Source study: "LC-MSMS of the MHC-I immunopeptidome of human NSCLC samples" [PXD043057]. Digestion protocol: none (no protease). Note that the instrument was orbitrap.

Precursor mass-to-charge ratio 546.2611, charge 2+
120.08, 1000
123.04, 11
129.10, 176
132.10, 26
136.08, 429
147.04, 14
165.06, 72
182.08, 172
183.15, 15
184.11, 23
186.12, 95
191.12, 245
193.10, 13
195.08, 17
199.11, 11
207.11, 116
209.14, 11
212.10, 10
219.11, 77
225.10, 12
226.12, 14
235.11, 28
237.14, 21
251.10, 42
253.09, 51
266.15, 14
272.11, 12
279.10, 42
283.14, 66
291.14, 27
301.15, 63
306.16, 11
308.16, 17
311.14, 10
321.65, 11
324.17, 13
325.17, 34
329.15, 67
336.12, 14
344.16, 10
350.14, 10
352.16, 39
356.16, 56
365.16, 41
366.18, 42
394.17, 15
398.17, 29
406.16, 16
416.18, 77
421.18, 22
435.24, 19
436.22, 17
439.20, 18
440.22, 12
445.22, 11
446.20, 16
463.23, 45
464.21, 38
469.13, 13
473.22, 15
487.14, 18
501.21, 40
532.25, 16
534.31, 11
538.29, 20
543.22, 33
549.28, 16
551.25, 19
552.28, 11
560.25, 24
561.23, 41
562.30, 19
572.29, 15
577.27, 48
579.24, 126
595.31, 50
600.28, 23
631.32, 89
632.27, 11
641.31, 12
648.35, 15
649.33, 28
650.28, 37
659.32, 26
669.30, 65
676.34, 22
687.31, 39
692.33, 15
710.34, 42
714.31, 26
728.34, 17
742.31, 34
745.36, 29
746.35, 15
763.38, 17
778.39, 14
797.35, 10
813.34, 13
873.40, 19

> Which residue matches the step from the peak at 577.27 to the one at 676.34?
The step is 99.07; valine (V) has residue mass 99.07 and matches it.

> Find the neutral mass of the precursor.
1090.508 Da. Working: subtract the proton mass 1.00728 from the m/z, then multiply by 2.

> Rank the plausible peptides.
NPIDHVSFY, near certain

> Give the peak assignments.
- 120.08: imm(F)
- 136.08: imm(Y)
- 182.08: y1
- 184.11: a2
- 195.08: b2-17
- 207.11: SF-28 internal
- 209.14: HV-28 internal
- 212.10: b2
- 225.10: DH-28 internal
- 235.11: SF internal
- 237.14: HV internal
- 253.09: DH internal
- 306.16: HVS-18 internal
- 308.16: b3-17
- 324.17: HVS internal
- 329.15: y2
- 352.16: DHV internal
- 366.18: IDH internal
- 398.17: y3-18
- 416.18: y3
- 439.20: DHVS internal
- 440.22: b4
- 463.23: PIDH internal
- 549.28: a5
- 560.25: b5-17
- 562.30: PIDHV internal
- 577.27: b5
- 648.35: a6
- 649.33: PIDHVS internal
- 659.32: b6-17
- 676.34: b6
- 745.36: b7-18
- 746.35: b7-17
- 763.38: b7